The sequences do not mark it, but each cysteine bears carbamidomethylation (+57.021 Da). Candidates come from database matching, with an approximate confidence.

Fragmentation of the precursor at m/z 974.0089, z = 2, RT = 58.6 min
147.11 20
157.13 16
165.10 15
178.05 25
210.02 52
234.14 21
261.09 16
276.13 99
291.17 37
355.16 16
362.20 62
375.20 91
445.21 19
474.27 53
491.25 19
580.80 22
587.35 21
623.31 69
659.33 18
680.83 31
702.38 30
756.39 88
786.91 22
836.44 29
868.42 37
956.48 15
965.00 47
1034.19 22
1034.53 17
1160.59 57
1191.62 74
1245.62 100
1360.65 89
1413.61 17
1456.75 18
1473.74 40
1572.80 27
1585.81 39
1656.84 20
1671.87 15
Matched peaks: y1 at 147.11, y2 at 234.14, y3 at 291.17, y4 at 362.20, y5 at 491.25, y7 at 659.33, y8 at 756.39, y12 at 1245.62, y12^2+ at 623.31, y13 at 1360.65, y13^2+ at 680.83, y14 at 1473.74, y15 at 1572.80, y15^2+ at 786.91, y16 at 1671.87, y16^2+ at 836.44, b2 at 276.13, b3 at 375.20, b4 at 474.27, b5 at 587.35, b6 at 702.38, b10 at 1191.62, b13 at 1456.75, b14 at 1585.81, b15 at 1656.84, parent-18^2+ at 965.00
Assignment: FQVVIN(deam)GREFPPAEAGSK
Probability correct: 90%
Other possibilities: n/a
Modified residues: deamidation on N6; Elemental formula: C88H135N23O27; Error: +6.9 ppm; Intensity explained: 77%; Backbone bonds with an ion: 12 of 17; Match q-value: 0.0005; Protein's organism: Homo sapiens

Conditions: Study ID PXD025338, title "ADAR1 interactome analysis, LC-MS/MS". Species: Homo sapiens. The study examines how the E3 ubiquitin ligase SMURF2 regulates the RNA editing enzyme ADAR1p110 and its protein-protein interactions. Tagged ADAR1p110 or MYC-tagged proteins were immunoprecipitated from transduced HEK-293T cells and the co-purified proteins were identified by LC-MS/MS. The sample: strain: HEK-293T; material: cells. The enzyme used for digestion was trypsin. The mass spectrometer used was Q Exactive, with HCD as the fragmentation method.